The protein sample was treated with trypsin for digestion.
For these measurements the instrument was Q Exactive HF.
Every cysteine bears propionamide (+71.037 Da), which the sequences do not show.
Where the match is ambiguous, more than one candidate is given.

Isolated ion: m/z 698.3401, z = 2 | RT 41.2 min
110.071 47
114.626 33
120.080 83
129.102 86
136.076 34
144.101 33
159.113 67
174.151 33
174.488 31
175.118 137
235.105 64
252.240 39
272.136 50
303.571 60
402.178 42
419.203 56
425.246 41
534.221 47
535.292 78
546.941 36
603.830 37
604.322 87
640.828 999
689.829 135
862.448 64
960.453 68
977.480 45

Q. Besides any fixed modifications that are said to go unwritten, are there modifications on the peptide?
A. Nope.

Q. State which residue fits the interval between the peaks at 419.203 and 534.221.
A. The interval measures 115.018 and matches aspartate (D), residue mass 115.027.

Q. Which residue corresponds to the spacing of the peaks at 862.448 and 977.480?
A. Spacing 115.032 -> aspartate (D), residue mass 115.027.

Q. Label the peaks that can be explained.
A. 175.118 is y1 +R | 535.292 is y4 +VFN | 862.448 is y7 +NNV | 977.480 is y8 +D | 640.828 is y10(2+) +FR | 419.203 is b3 +DFR | 534.221 is b4 +D | 960.453 is b8 | 272.136 is y2-17 | 402.178 is b3-17 | 235.105 is a2 | 689.829 is precursor-17(2+) | 120.080 is F immonium

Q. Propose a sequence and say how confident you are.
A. DFRDNNVVFNR, 99%

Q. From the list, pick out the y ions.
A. y1, y4, y7, y8 and y10.